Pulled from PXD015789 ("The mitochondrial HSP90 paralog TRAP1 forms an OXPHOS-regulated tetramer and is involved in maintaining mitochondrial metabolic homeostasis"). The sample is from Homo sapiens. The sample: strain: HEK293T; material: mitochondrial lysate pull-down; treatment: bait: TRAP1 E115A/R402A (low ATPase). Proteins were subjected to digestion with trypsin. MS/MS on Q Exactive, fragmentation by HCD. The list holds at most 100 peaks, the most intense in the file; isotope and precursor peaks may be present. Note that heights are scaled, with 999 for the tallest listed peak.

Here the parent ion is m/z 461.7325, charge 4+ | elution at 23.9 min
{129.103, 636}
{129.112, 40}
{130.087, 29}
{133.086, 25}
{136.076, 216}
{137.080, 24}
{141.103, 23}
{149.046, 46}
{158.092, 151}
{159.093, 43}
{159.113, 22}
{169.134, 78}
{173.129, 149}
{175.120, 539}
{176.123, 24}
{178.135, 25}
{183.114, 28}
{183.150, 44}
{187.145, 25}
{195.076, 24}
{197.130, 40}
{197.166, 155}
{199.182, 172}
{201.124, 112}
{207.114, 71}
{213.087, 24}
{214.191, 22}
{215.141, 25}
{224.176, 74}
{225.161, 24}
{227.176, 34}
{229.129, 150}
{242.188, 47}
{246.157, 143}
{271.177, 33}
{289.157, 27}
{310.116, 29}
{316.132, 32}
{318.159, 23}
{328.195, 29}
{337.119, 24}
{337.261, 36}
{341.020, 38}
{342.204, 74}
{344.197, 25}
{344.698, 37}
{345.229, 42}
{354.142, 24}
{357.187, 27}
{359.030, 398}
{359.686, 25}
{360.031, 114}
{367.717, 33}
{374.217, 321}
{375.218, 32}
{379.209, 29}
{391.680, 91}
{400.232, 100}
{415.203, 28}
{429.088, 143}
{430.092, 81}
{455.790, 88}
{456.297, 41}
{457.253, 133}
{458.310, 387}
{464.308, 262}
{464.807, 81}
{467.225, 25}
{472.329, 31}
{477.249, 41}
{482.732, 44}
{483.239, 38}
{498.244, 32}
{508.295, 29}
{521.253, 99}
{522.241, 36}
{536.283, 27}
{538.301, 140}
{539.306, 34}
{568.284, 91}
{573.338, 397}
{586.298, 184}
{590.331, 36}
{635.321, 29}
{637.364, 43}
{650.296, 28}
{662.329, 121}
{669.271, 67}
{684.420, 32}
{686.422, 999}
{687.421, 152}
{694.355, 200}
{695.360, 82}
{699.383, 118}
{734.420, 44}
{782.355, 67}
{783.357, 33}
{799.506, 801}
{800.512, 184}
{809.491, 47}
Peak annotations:
y1 +R	175.120
y2 +A	246.157
y4 +GA	374.217
y5 +M[+15.9949]	521.253
y6 +E	650.296
b4	467.225
b6 +PA	635.321
b6++	318.159
b7 +M[+15.9949]	782.355
b7++	391.680
y1-NH3	158.092
y2-NH3	229.129
y4-NH3	357.187
y5-CH4SO	457.253
y6-CH4SO	586.298
y7-CH4SO	699.383
b9-H2O++	482.732
a2	201.124
PAM[+15.9949] internal	316.132
VLE internal	342.204
DTH internal	354.142
PAM[+15.9949]V internal	415.203
y1 isotope	176.123
y4 isotope	375.218
b9-H2O++ isotope	483.239
b7 isotope	783.357
Best candidate: LDTHPAM[+15.9949]VTVLEM[+15.9949]GAAR
Match probability: 99%
Lower-ranked matches: nothing close
Mods: oxidation on M7 and oxidation on M13
Formula: C77H130N22O26S2
Calculated monoisotopic mass: 1842.8968 Da
Matched intensity: 24%
Protein's organism: Homo sapiens
Neutral mass: 1842.901 Da